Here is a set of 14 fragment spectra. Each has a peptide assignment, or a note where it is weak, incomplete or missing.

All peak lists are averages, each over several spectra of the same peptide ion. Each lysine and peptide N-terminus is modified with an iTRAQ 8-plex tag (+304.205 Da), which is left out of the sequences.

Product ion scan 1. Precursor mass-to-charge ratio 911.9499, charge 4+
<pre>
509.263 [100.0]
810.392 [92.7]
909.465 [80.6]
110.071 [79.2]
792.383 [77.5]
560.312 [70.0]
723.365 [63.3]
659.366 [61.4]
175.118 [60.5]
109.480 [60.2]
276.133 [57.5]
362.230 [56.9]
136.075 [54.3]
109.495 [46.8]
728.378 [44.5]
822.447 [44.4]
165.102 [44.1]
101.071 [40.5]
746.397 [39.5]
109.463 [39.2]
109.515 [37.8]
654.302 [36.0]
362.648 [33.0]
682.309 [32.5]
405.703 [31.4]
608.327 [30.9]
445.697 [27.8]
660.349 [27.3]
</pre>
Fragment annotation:
175.118	y1+ +R
560.312	y5+
659.366	y6+ +V
822.447	y7+ +Y
362.230	b1+ +G
509.263	b2+ +M(+15.99)
608.327	b3+ +V
723.365	b4+ +D
810.392	b5+ +S
909.465	b6+ +V
746.397	b5-CH4SO+
792.383	b5-H2O+
276.133	int(FQ)
101.071	imm. Q
110.071	imm. H
136.075	imm. Y
Call: GM(+15.99)VDSVFQAPMGTGTHHAVLSSYEYVSQGLR
Est. probability: 90%

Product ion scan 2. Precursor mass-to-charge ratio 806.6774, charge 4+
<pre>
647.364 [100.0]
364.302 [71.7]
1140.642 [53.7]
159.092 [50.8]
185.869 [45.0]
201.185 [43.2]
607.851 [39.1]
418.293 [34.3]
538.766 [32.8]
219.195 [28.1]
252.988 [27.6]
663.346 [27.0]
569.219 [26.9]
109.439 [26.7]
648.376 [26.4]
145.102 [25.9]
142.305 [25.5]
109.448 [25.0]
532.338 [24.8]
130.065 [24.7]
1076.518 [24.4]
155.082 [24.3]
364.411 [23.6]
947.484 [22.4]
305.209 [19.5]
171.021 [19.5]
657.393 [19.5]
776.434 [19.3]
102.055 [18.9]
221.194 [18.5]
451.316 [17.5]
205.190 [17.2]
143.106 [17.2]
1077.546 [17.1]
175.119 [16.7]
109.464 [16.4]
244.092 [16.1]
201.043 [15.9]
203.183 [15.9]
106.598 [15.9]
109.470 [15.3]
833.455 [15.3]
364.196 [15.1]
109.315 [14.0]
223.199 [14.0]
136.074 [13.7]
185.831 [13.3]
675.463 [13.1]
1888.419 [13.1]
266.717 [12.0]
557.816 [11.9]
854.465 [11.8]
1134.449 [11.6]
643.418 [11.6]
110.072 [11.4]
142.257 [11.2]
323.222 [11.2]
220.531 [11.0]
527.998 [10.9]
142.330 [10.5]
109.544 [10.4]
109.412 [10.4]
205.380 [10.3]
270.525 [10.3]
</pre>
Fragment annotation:
175.119	y1+ +R
663.346	y6+
776.434	y7+ +L
1140.642	y11+
418.293	b1+ +L
532.338	b2+ +N
647.364	b3+ +D
833.455	b4+ +W
947.484	b5+ +N
1076.518	b6+ +E
102.055	imm. E
159.092	imm. W
305.209	intact tag
648.376	b3+ isotope
Call: LNDWNEVMEESKPGPLLTTQSAR
Est. probability: 90%

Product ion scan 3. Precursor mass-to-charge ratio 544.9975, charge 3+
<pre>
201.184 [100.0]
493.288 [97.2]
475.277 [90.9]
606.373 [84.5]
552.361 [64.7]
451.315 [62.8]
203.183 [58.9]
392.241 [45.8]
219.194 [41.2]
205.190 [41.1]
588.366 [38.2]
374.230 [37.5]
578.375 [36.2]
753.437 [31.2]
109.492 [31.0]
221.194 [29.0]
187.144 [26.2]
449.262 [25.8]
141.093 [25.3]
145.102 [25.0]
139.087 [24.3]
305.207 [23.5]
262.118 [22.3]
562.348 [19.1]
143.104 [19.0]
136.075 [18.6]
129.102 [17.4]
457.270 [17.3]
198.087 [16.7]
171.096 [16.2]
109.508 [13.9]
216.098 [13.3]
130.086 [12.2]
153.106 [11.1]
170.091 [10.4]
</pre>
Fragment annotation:
451.315	y1+ +K
552.361	y2+ +T
392.241	b1+ +S
493.288	b2+ +T
606.373	b3+ +L
753.437	b4+ +F
475.277	b2-H2O+
588.366	b3-H2O+
578.375	a3+
198.087	int(NT-H2O)
216.098	int(NT)
262.118	int(FN)
305.207	intact tag
Call: STLFNTLTK
Est. probability: 99%

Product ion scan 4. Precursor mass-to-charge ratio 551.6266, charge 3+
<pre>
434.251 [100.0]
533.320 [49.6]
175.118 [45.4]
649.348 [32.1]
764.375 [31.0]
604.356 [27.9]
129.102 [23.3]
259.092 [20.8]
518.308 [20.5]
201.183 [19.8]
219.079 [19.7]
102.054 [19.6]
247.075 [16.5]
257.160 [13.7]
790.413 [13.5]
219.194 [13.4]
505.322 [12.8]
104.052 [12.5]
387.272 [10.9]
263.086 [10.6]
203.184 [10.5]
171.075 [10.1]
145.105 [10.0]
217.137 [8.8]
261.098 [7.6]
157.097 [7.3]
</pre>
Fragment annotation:
175.118	y1+ +R
387.272	y3+ +IV
518.308	y4+ +M
649.348	y5+ +M
764.375	y6+ +D
434.251	b1+ +E
533.320	b2+ +V
604.356	b3+ +A
790.413	b5+ +EG
257.160	y2-NH3+
505.322	a2+
129.102	int(GV-CO)
157.097	int(GV)
219.079	int(DM-CO)
247.075	int(DM)
263.086	int(MM)
102.054	imm. E
104.052	imm. M
Call: EVAEGVDMMIVR
Est. probability: 70%
Not ruled out: EVAQ(+0.98)GVDMMIVR (20%)
The evidence is split between these peptides.

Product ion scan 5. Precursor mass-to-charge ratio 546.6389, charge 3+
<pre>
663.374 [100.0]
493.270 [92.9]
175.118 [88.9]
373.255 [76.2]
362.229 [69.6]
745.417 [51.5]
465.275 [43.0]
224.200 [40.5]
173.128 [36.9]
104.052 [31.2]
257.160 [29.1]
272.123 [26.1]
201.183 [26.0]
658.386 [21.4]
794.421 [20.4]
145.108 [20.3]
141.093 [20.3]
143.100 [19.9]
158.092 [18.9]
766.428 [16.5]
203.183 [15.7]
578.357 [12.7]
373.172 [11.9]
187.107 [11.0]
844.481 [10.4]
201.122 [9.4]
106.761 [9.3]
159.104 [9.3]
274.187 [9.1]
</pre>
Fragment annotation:
175.118	y1+ +R
274.187	y2+ +V
373.255	y3+ +V
658.386	y6+ +IGD
745.417	y7+ +S
844.481	y8+ +V
362.229	b1+ +G
493.270	b2+ +M
663.374	b4+ +IG
794.421	b5+ +M
158.092	y1-NH3+
257.160	y2-NH3+
465.275	a2+
578.357	a3+
766.428	a5+
173.128	int(SI-CO)
187.107	int(VS)
201.122	int(SI)
272.123	int(GDV)
373.172	int(SIGD)
104.052	imm. M
Call: GMIGMVSIGDVVR
Est. probability: 99%

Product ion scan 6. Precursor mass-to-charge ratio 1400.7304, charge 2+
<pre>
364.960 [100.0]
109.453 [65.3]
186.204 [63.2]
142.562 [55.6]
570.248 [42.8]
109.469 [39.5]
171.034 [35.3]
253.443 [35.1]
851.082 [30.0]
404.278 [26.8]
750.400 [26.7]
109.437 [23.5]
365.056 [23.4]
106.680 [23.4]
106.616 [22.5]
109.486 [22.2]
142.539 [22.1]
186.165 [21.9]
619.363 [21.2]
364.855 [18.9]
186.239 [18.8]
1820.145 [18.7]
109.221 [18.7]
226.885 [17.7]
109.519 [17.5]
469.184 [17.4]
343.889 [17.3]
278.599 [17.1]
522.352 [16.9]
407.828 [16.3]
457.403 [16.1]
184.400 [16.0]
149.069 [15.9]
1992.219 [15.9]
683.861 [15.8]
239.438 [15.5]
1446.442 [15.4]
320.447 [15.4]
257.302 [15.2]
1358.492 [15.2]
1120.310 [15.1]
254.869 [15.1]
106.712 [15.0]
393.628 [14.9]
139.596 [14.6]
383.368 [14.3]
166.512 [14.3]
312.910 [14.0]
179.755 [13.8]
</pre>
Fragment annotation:
522.352	y2+ +AK
404.278	b1+ +V
619.363	b3+ +SQ
750.400	b4+ +M
Call: VSQMIEDAEPFEGEALLDAK
Est. probability: 60%
Not ruled out: another sequence or form (40%)

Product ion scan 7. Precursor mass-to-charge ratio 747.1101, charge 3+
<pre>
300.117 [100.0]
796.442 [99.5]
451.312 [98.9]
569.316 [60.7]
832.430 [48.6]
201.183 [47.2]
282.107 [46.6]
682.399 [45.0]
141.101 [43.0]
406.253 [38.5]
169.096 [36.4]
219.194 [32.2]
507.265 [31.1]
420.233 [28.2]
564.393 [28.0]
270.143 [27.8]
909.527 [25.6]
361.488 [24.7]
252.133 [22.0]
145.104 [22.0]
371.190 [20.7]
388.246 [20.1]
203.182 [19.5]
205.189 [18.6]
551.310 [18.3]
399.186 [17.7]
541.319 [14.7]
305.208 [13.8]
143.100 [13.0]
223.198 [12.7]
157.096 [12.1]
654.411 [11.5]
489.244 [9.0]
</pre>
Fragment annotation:
451.312	y1+ +K
564.393	y2+ +L
406.253	b1+ +T
569.316	b2+ +Y
682.399	b3+ +L
796.442	b4+ +N
909.527	b5+ +L
551.310	b2-H2O+
541.319	a2+
654.411	a3+
252.133	int(PAT-H2O)
270.143	int(PAT)
282.107	int(PSD-H2O)
300.117	int(PSD)
399.186	int(PSDV)
305.208	intact tag
Call: TYLNLPSDVVPATLK
Est. probability: 99%

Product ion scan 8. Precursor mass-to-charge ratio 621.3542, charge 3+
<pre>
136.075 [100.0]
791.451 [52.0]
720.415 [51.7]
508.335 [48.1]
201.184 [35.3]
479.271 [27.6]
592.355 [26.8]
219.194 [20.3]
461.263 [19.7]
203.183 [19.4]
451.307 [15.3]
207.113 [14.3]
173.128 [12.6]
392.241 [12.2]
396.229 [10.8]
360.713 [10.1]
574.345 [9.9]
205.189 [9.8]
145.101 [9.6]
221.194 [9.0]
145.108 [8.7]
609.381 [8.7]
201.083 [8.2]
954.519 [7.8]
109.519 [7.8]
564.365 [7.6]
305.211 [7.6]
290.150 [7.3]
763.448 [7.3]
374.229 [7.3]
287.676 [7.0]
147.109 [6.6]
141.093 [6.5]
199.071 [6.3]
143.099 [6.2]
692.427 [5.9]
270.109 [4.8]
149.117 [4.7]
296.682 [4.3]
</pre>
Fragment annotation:
451.307	y1+ +K
508.335	y2+ +G
392.241	b1+ +S
479.271	b2+ +S
592.355	b3+ +L
720.415	b4+ +Q
791.451	b5+ +A
954.519	b6+ +Y
461.263	b2-H2O+
574.345	b3-H2O+
564.365	a3+
692.427	a4+
763.448	a5+
201.083	int(AE)
136.075	imm. Y
305.211	intact tag
Call: SSLQAYAESIGK
Est. probability: 99%

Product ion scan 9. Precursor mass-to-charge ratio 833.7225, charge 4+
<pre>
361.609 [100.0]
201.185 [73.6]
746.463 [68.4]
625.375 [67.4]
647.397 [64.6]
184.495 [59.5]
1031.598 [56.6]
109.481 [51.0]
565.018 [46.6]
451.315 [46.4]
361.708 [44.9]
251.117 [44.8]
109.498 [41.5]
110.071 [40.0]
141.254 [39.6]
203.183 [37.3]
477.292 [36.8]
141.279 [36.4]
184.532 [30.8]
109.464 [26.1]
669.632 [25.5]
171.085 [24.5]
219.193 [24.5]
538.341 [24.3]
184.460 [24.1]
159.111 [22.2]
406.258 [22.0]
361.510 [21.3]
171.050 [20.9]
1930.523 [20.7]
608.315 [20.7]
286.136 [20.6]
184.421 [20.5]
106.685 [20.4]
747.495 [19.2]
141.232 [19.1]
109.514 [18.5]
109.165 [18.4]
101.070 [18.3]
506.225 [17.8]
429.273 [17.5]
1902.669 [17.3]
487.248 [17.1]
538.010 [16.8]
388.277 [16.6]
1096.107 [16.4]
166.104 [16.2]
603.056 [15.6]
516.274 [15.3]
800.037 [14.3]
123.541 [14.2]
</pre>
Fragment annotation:
451.315	y1+ +K
538.341	y2+ +S
625.375	y3+ +S
406.258	b1+ +T
477.292	b2+ +A
647.397	b4+ +IG
746.463	b5+ +V
1031.598	b8+ +LGD
286.136	int(LGD)
101.070	imm. Q
110.071	imm. H
Call: TAIGVLGDLADTLGSHVGGLIQQSVSSK
Est. probability: 90%

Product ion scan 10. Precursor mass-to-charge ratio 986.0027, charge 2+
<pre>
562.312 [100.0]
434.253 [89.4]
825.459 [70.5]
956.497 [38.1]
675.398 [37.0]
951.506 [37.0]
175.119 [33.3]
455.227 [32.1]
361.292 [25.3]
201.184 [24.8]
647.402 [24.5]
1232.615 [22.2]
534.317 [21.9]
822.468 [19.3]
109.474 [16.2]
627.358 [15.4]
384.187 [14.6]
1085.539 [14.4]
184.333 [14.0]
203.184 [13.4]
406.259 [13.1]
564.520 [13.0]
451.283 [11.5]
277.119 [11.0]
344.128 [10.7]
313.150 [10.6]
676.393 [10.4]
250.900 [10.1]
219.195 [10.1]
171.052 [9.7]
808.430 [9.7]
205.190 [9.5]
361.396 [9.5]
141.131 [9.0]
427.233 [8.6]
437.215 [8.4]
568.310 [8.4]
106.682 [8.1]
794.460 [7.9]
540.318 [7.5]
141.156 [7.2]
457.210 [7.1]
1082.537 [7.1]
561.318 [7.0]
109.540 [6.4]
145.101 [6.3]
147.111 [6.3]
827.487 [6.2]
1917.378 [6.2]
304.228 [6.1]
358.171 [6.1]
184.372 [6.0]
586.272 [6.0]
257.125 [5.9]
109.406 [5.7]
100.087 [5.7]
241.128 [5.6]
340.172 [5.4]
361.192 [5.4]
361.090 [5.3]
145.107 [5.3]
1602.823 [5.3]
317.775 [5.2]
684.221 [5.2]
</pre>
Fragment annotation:
175.119	y1+ +R
561.318	y5+
434.253	b1+ +E
562.312	b2+ +Q
675.398	b3+ +I
822.468	b4+ +F
951.506	b5+ +E
956.497	y10-CH4SO+
1085.539	y11-CH4SO+
1232.615	y12-CH4SO+
406.259	a1+
534.317	a2+
647.402	a3+
794.460	a4+
257.125	int(GGAA)
313.150	int(PTGG)
384.187	int(PTGGA)
455.227	int(PTGGAA)
676.393	b3+ isotope
Call: EQIFEM(+15.99)PTGGAAIMR
Est. probability: 60%
Not ruled out: EQIFEMPTGGAAIM(+15.99)R (40%)
The doubt is over which residue is modified.

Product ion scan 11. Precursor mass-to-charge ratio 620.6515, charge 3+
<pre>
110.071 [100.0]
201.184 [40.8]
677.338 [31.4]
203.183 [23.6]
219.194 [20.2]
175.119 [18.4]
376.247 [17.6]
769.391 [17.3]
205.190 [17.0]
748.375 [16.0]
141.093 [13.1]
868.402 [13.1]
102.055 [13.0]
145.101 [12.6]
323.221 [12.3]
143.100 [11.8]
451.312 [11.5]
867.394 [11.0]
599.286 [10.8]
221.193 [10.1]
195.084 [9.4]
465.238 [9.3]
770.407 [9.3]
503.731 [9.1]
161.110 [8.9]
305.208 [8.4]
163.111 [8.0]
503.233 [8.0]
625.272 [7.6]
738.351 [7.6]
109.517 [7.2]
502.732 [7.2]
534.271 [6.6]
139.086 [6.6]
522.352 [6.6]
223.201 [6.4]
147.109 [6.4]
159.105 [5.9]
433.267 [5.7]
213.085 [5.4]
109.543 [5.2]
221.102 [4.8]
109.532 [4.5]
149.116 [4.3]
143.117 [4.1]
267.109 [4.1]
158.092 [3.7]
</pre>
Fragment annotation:
175.119	y1+ +R
599.286	y5+
769.391	y7+ +GL
376.247	b1+ +A
433.267	b2+ +G
677.338	b4+ +ED
748.375	b5+ +A
158.092	y1-NH3+
102.055	imm. E
110.071	imm. H
305.208	intact tag
770.407	y7+ isotope
Call: AGEDAETLGLTGHER
Est. probability: 99%

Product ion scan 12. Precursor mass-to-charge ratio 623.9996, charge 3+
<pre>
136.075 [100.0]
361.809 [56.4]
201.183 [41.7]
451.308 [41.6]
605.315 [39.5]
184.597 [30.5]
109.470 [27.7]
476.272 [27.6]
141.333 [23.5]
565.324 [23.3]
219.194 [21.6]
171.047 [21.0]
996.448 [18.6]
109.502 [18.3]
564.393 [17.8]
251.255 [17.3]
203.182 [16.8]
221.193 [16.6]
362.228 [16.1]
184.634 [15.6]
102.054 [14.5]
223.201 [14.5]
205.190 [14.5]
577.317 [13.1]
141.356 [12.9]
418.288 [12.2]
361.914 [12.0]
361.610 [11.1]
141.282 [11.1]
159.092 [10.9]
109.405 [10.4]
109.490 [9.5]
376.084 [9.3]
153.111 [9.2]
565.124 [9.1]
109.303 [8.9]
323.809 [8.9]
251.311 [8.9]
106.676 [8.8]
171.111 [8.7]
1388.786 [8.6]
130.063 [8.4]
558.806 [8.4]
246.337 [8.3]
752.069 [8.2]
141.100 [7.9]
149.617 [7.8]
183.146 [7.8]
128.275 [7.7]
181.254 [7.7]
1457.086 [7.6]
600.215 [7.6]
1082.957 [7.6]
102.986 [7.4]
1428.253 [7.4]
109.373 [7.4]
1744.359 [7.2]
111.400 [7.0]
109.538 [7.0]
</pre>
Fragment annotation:
451.308	y1+ +K
564.393	y2+ +L
362.228	b1+ +G
476.272	b2+ +N
605.315	b3+ +E
996.448	b6+ +FED
577.317	a3+
102.054	imm. E
136.075	imm. Y
Call: GNEFEDYFLK
Est. probability: 99%

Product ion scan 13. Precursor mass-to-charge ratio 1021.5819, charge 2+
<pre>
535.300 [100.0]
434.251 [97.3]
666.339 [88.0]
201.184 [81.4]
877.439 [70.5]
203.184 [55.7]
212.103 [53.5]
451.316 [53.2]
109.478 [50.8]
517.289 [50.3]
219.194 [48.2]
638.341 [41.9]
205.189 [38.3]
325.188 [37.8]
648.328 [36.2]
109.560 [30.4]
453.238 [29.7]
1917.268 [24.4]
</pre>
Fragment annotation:
451.316	y1+ +K
434.251	b1+ +E
535.300	b2+ +T
666.339	b3+ +M
877.439	b5+ +PN
517.289	b2-H2O+
648.328	b3-H2O+
638.341	a3+
212.103	int(PN)
325.188	int(PNI)
453.238	int(PNIQ)
Call: ETMPNIQQVFVK
Est. probability: 90%

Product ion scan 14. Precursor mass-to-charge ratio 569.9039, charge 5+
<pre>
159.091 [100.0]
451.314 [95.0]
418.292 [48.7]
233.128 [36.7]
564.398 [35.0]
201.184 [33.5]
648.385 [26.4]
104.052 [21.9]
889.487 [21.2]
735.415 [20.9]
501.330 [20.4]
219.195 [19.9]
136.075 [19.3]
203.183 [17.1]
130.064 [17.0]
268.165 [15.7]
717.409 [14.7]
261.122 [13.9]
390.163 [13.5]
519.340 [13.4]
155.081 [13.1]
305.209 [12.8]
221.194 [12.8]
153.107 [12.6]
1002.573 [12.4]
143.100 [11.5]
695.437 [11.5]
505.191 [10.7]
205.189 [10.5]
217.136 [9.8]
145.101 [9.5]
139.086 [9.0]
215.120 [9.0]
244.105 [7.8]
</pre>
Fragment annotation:
451.314	y1+ +K
564.398	y2+ +I
695.437	y3+ +M
418.292	b1+ +L
519.340	b2+ +T
648.385	b3+ +E
735.415	b4+ +S
889.487	b6+ +PG
1002.573	b7+ +L
501.330	b2-H2O+
717.409	b4-H2O+
155.081	int(PG)
233.128	int(PY-CO)
244.105	int(GW)
261.122	int(PY)
268.165	int(PGL)
390.163	int(PYE)
505.191	int(PYED)
104.052	imm. M
136.075	imm. Y
159.091	imm. W
305.209	intact tag
Call: LTESPGLINSSPYEDGWMIK
Est. probability: 90%

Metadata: Taxonomy: Arabidopsis thaliana. Frag. method: HCD.